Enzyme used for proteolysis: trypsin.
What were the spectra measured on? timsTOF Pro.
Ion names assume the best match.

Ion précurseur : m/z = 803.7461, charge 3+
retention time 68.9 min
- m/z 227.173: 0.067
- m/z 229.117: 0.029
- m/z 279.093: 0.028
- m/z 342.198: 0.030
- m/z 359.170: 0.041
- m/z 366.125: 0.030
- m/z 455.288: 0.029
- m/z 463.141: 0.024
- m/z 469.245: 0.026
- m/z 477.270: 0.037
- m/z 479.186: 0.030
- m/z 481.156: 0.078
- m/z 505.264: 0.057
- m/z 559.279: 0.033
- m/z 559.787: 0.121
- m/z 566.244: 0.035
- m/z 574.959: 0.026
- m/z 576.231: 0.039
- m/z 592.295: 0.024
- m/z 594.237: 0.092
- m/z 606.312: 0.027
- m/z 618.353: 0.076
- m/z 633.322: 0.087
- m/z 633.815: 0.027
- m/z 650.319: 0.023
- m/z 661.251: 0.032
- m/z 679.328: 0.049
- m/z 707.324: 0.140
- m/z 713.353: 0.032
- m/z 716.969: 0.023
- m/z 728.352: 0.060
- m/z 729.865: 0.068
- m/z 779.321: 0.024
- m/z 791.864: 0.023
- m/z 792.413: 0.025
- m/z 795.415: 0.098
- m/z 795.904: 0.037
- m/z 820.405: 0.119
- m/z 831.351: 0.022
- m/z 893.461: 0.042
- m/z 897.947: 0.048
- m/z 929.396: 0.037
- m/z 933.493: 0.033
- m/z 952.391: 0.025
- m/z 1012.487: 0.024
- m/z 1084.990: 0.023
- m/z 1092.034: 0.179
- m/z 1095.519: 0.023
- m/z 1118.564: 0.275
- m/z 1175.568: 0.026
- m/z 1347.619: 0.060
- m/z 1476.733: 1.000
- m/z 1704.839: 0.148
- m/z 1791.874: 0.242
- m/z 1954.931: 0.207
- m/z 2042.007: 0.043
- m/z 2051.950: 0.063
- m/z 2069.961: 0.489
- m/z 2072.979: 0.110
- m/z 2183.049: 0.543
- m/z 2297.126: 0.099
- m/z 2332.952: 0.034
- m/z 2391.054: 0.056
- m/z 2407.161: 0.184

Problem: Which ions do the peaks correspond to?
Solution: {"y5": 469.25, "y6 +H": 606.31, "y9 +STV": 893.46, "y11 +PQ": 1118.56, "y11++": 559.79, "y12++ +F": 633.32, "y14 +PN": 1476.73, "y15++ +I": 795.42, "y17 +SD": 1791.87, "y18 +Y": 1954.93, "y19 +D": 2069.96, "y20 +I": 2183.05, "y20++": 1092.03, "y20+++": 728.35, "b2 +LL": 227.17, "b4 +ID": 455.29, "b5 +Y": 618.35, "b7 +SD": 820.41, "b8 +I": 933.49, "b15": 1704.84, "y14-H2O++": 729.87, "y19-H2O": 2051.95, "a7": 792.41, "int(ID)": 229.12, "int(PNF)": 359.17, "int(DYSD)": 481.16, "int(LIDY)": 505.26}

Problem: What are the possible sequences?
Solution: LLIDYSDIPNFPQSTVHGHAGK (confident, 99%)